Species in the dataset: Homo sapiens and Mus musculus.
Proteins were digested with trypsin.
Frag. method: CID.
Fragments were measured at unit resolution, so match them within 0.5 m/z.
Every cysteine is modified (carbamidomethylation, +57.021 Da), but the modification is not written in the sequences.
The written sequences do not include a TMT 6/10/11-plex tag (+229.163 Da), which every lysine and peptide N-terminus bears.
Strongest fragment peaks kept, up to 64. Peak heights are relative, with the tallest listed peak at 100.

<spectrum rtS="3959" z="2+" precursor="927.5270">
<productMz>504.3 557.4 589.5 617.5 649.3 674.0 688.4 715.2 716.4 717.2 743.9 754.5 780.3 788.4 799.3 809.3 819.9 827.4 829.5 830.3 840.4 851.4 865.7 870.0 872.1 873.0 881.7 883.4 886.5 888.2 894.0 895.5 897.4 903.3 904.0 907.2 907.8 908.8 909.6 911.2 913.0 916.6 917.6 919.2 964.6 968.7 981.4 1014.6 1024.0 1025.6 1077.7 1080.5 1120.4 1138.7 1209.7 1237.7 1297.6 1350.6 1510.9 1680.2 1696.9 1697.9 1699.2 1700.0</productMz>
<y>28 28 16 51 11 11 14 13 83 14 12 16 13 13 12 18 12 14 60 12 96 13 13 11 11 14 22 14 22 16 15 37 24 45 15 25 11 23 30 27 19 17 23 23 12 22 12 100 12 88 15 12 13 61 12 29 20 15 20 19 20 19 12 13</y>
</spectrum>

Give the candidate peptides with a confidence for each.
NCLVLGQPGEALVVR, 99%

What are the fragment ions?
y5 at 557.4 | y8 at 840.4 | y9 at 968.7 | y10 at 1025.6 | y11 at 1138.7 | y12 at 1237.7 | y14 at 1510.9 | b2 at 504.3 | b3 at 617.5 | b4 at 716.4 | b5 at 829.5 | b6 at 886.5 | b7 at 1014.6 | b10 at 1297.6 | a3 at 589.5 | a4 at 688.4 | b11-H2O or y13 at 1350.6 | b4 isotope at 717.2 | b5 isotope at 830.3

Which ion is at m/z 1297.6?
m/z: 1297.6 | Ion: b10 | Description: the first 10 residues (NCLVLGQPGE), charge 1+

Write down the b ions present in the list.
b2, b3, b4, b5, b6, b7 and b10.

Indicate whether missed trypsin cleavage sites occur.
The peptide contains none.

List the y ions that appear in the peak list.
y5, y8, y9, y10, y11, y12 and y14.